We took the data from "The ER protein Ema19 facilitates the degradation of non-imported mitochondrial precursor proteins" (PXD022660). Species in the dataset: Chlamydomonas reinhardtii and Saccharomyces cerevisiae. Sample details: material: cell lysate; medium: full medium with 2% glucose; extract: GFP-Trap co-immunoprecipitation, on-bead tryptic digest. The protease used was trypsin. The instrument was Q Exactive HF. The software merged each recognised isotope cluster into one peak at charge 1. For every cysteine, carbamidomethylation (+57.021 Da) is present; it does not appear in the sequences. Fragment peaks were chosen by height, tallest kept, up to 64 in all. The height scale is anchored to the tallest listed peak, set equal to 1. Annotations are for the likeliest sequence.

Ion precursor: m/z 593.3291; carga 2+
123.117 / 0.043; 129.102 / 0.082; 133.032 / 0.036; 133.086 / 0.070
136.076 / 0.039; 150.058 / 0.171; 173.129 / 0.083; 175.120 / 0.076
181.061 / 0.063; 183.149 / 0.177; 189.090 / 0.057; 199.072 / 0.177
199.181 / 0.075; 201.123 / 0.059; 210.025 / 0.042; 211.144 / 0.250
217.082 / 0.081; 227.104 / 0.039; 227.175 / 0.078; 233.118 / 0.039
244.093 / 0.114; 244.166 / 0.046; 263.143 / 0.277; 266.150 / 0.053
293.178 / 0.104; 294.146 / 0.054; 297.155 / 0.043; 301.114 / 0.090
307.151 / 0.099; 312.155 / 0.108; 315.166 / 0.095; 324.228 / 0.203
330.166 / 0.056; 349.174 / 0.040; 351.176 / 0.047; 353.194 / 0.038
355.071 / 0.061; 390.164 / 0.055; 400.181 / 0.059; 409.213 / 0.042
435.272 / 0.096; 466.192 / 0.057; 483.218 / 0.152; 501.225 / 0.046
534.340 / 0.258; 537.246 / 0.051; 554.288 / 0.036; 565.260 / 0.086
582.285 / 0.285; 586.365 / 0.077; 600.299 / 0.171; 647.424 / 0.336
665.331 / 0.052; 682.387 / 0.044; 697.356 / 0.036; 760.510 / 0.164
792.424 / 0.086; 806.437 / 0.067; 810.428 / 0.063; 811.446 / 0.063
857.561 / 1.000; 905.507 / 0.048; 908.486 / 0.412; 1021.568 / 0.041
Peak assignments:
ion	m/z
y1 +M	150.058
y2 +L	263.143
y5 +PII	586.365
b2 +NE	244.093
b3 +G	301.114
b4 +V	400.181
b5 +T	501.225
b6 +V	600.299
b7 +P	697.356
b8 +I	810.428
b5-H2O	483.218
b6-H2O	582.285
b8-H2O	792.424
b9-H2O	905.507
internal PII	324.228
Potential peptides:
* NEGVTVPIILM	almost certain, 99%
Molecular formula: C53H92N12O16S
Calculated monoisotopic mass: 1184.6475 Da
Matched intensity: 26%
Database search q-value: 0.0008
Source protein: Tryptophan synthase (TRP5, P00931)
Residues: 91-101
Specificity: one end was not made by the enzyme